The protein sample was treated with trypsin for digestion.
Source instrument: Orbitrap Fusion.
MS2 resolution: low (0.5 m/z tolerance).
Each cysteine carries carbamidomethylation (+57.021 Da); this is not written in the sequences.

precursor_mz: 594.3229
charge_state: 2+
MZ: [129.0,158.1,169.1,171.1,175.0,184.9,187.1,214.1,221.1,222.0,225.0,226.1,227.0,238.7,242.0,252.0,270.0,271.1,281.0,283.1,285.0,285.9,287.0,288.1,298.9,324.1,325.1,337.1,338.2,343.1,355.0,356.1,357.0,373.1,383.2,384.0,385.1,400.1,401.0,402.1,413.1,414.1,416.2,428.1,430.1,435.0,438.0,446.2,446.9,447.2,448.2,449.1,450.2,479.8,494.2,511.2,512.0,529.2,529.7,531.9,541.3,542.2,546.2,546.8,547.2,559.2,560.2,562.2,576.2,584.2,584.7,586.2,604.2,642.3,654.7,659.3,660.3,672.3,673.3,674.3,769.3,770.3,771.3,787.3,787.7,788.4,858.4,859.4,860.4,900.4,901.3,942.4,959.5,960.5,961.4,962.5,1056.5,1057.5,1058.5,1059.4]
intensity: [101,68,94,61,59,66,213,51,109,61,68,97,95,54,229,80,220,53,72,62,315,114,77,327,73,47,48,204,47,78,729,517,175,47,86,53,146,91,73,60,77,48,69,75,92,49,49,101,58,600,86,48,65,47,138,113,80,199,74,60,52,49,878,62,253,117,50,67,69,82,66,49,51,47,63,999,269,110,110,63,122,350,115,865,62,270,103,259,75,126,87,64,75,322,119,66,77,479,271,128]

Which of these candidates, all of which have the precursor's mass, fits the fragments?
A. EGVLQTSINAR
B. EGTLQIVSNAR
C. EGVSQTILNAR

Which one? B, EGTLQIVSNAR.

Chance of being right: 99%
Annotation:
y1 175.0
y4 447.2
y5 546.2
y6 659.3
y7 787.3
y8 900.4
y10^2 529.7
b2 187.1
b3 288.1
b5 529.2
b9 942.4
y1-NH3 158.1
y3-NH3 343.1
y4-NH3 430.1
y7-H2O 769.3
y7-NH3 770.3
b2-H2O 169.1
b3-H2O 270.0
b4-H2O 383.2
b5-H2O 511.2
a4 373.1
y4 iso1 448.2
y6 iso1 660.3
y7-NH3 iso1 771.3
y8 iso1 901.3